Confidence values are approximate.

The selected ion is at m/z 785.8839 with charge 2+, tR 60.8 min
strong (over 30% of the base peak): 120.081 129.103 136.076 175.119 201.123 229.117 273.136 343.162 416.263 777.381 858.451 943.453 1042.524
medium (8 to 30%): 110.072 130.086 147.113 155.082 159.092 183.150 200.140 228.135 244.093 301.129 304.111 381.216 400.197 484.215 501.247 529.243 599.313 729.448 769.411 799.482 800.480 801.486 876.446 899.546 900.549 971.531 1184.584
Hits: {"VENWVTDQFAYAK": "very high"}
Chemical formula: C73H103N17O22
Mass error: +4.4 ppm
Explained intensity: 65%
Peak labels: 120.081 [F immonium] | 129.103 [y(1)-H2O] | 130.086 [y(1)-NH3] | 136.076 [Y immonium] | 147.113 [y(1)] | 159.092 [W immonium] | 200.140 [y(2)-H2O] | 201.123 [a(2)] | 229.117 [b(2)] | 244.093 [internal EN] | 273.136 [internal NW-CO] | 301.129 [internal NW] | 343.162 [b(3)] | 381.216 [y(3)] | 400.197 [internal NWV] | 501.247 [a(4)] | 529.243 [b(4)] | 599.313 [y(5)] | 777.381 [precursor-NH3++] | 943.453 [y(8)] | 1042.524 [y(9)]

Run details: In terms of species, the sample is from Maribacter sp. MAR_2009_72. Cells pelleted, bead-beating lysis, short SDS-PAGE run, in-gel trypsin digestion, C18 desalting; EASY-nLC 1200 with self-packed C18 column, 85 min gradient, Q Exactive HF data-dependent top 15 acquisition, label-free quantification. The sample: strain: MAR_2009_72 (DSM 29384); material: cells; medium: HaHa_100V with 0.3 g/L casamino acids; treatment: galactose; dose: 2 g/L; time: harvest at OD600 0.25. Protease for the digest: trypsin. Fragmentation by HCD; spectra measured on Q Exactive HF.